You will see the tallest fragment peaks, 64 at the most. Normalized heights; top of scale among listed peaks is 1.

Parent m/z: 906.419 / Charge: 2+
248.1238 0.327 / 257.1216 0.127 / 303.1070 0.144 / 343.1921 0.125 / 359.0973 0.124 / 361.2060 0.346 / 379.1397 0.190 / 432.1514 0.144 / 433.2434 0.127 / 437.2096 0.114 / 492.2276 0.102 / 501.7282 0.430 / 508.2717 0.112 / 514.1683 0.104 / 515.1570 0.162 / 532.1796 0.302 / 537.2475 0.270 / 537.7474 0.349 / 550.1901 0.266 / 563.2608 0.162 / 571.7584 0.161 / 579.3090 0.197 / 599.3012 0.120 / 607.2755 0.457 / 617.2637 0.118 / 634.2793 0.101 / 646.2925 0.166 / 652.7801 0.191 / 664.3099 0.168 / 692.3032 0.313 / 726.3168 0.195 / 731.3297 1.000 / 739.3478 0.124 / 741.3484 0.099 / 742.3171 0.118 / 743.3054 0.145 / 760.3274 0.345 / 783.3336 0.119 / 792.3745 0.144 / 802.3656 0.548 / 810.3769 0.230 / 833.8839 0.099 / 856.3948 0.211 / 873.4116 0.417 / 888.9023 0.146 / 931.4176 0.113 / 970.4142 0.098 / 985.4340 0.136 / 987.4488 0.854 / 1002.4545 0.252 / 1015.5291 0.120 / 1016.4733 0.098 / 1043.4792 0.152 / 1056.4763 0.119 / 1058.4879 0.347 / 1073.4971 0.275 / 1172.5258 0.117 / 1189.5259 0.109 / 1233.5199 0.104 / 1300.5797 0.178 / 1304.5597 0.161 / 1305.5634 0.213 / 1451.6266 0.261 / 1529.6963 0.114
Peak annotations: 248.1238 -> y2, 361.2060 -> y3, 508.2717 -> y4, 579.3090 -> y5, 739.3478 -> y6, 810.3769 -> y7, 550.1901 -> b5, 760.3274 -> b7, 873.4116 -> b8, 1002.4545 -> b9, 1073.4971 -> b10, 1233.5199 -> b11, 1304.5597 -> b12, 1451.6266 -> b13, 343.1921 -> y3-H2O, 792.3745 -> y7-H2O, 359.0973 -> b3-NH3, 532.1796 -> b5-H2O, 742.3171 -> b7-H2O, 743.3054 -> b7-NH3, 856.3948 -> b8-NH3, 985.4340 -> b9-NH3, 1056.4763 -> b10-NH3, 379.1397 -> internal C[+57.0215]AF, 432.1514 -> internal EAC[+57.0215]A, 433.2434 -> internal AFLT, 492.2276 -> internal C[+57.0215]AFL, 1305.5634 -> b12 isotope
Suggested sequence: QC[+57.0215]SSSPLLEAC[+57.0215]AFLTQ
Confidence in the match: 0.99
Other candidates: nothing close
Mods: carbamidomethylation on C2 and carbamidomethylation on C11; Formula: C76H122N20O27S2; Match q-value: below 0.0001; From protein: Lactotransferrin (Ltf, P08071); Organism: Mus musculus; Order taken from the database: Q1-S5, P6-L7, T15-Q16

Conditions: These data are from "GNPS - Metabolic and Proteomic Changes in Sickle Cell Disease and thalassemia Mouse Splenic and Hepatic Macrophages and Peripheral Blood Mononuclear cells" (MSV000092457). Taxonomy: Mus musculus. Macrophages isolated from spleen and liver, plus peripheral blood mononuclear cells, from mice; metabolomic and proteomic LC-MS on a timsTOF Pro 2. Conditions of this sample: material: spleen macrophages; health: beta-thalassemia; genotype: Hbbth3/+ (heterozygous beta1/beta2 globin deletion). Peptides were generated by digestion with trypsin. The mass spectrometer used for acquisition was timsTOF Pro 2.